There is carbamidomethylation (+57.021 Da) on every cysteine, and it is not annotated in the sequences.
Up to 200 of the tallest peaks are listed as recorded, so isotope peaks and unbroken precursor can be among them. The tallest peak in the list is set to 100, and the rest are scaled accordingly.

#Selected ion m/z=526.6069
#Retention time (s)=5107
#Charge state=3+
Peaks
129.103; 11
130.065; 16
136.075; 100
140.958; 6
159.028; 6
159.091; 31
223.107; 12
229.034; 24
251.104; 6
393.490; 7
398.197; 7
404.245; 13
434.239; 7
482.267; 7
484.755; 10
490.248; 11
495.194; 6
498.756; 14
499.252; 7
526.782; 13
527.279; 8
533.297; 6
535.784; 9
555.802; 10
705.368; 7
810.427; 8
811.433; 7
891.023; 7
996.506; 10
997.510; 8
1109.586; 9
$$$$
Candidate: KHFPSVNWLISYS
Est. probability: 90%
Formula: C76H108N18O19
Calculated mass: 1576.8038 Da
Error: -3.1 ppm
Matched intensity: 50%
Protein match: V-type proton ATPase catalytic subunit A (ATP6V1A, P38606)
Organism: Homo sapiens
Measured neutral mass: 1576.799 Da
Order not shown by the fragments: K1-N7, I10-S13
Peak annotations: {"136.075": "Imm-Y", "159.091": "Imm-W", "498.756": "b8++", "490.248": "b8-NH3++", "996.506": "b8", "1109.586": "b9", "997.510": "b8 13C", "810.427": "b7", "811.433": "b7 13C", "251.104": "y2-H2O"}

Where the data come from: The sample was prepared from Homo sapiens. Conditions of this sample: material: frontal cortex; clinical group: Alzheimer's disease. The peptides come from proteins digested with Lys-N. Fragmentation was carried out by HCD, with Orbitrap Eclipse as the instrument.